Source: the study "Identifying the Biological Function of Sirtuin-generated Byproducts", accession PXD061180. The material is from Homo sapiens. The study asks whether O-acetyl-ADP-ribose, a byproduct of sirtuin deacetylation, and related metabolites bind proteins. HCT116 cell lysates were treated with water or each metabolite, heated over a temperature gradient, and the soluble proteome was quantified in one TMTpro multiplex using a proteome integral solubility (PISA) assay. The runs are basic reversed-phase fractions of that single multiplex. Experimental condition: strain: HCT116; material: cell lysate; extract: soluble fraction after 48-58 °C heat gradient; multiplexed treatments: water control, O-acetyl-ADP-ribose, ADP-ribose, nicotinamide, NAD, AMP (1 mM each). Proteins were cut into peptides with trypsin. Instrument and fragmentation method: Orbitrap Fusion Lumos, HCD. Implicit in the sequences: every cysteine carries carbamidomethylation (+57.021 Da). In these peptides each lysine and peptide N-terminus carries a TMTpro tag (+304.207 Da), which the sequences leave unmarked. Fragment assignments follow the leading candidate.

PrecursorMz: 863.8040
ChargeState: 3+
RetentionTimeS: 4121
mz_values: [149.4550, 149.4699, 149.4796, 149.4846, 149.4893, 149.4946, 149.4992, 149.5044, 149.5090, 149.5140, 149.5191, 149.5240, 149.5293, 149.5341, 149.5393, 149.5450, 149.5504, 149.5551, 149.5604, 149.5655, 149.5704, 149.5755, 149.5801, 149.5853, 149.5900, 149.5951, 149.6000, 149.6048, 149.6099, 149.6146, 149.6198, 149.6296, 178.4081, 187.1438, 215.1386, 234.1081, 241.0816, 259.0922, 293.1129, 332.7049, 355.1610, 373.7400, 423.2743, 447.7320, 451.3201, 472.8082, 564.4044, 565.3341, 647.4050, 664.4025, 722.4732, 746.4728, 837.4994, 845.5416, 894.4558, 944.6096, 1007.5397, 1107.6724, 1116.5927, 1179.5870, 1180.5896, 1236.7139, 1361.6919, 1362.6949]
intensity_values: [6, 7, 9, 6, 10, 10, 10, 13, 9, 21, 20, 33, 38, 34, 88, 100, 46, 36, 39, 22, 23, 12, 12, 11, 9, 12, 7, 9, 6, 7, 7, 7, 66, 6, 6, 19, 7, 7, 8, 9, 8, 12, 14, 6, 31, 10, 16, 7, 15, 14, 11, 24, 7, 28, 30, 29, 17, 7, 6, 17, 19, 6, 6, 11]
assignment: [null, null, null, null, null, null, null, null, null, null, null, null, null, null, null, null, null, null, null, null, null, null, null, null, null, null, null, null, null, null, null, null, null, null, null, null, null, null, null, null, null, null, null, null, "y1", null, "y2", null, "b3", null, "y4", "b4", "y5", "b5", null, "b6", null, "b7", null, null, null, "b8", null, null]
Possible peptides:
1. TLQVVVYEEEEEDGTLK	fairly confident
Elemental formula: C102[13C]14H187N21[15N]4O40
Monoisotopic mass: 2588.3718 Da
Mass error: +7.1 ppm
Explained intensity: 15%
Bond coverage: 10 of 16
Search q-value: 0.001
Protein: Sickle tail protein homolog (KIAA1217, Q5T5P2)
Residues: 1599-1615
Neutral mass: 2588.390 Da
Order taken from the database: T1-Q3, G14-T15